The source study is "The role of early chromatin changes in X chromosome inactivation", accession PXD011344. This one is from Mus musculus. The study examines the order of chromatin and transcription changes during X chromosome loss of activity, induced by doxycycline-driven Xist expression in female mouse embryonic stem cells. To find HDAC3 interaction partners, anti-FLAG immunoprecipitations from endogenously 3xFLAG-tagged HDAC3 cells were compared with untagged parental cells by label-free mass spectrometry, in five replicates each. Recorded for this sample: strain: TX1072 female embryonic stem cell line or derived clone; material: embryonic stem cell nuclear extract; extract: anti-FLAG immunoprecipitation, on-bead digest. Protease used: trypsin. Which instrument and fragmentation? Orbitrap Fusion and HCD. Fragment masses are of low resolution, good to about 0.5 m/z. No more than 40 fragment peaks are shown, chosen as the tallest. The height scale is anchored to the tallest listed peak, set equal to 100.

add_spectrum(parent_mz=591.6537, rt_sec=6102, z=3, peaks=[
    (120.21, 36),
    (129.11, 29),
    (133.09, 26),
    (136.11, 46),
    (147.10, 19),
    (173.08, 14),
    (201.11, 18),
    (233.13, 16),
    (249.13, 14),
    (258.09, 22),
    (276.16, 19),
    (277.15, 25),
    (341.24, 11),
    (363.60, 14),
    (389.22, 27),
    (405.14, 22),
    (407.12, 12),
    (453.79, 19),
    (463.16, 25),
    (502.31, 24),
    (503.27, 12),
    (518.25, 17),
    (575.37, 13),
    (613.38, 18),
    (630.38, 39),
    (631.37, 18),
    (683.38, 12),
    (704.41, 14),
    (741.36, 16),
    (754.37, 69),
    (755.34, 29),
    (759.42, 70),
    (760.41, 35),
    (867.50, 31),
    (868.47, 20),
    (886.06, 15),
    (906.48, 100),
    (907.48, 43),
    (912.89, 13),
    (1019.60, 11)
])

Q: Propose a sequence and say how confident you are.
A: YKDLYALFEQILEK
Confidence: very high
Competing matches: none

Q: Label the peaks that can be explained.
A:
* 120.21 = imm F
* 129.11 = y1-H2O
* 136.11 = imm Y
* 147.10 = y1
* 258.09 = y2-H2O
* 276.16 = y2
* 389.22 = y3
* 407.12 = b3
* 453.79 = y7++
* 502.31 = y4
* 613.38 = y5-NH3
* 630.38 = y5
* 631.37 = y5 13C
* 683.38 = b5
* 741.36 = y12++ or y6-H2O
* 754.37 = b6
* 755.34 = b6 13C
* 759.42 = y6
* 760.41 = y6 13C
* 867.50 = b7
* 868.47 = b7 13C
* 906.48 = y7
* 907.48 = y7 13C
* 1019.60 = y8

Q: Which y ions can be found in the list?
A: y1, y2, y3, y4, y5, y6, y7 and y8.

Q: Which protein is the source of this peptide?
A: Unconventional myosin-IXa (Myo9a, Q8C170), residues 1925 to 1938.